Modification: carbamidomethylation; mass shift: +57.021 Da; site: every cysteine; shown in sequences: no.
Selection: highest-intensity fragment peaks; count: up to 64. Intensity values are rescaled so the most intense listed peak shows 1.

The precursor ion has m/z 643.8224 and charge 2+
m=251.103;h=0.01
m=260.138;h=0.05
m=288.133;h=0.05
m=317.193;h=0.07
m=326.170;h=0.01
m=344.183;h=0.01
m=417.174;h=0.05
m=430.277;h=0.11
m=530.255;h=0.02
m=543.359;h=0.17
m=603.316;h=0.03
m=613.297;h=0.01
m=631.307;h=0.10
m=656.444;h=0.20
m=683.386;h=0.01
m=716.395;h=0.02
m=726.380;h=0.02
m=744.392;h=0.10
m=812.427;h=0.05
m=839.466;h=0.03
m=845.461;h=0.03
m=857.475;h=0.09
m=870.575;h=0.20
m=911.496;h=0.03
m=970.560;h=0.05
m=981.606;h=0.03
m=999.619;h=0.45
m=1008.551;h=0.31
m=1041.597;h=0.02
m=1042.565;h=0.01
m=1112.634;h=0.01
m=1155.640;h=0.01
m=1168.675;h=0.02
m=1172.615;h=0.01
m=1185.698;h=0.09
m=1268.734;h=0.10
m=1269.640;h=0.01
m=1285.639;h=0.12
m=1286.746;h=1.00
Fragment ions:
683.386: y4
812.427: y5
911.496: y6
1008.551: y7
251.103: a2
Leading candidate: DYPVEK(hib)FFR (confidence 0.40) or something unlisted (confidence 0.60)
Observed mass: 1285.630 Da

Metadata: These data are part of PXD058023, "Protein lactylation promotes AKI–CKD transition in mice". Organism: Mus musculus. The sample: material: kidney. Digestion was done with trypsin. Acquired on timsTOF Pro. Fragment m/z values are singly charged equivalents where a charge could be assigned, and as recorded otherwise.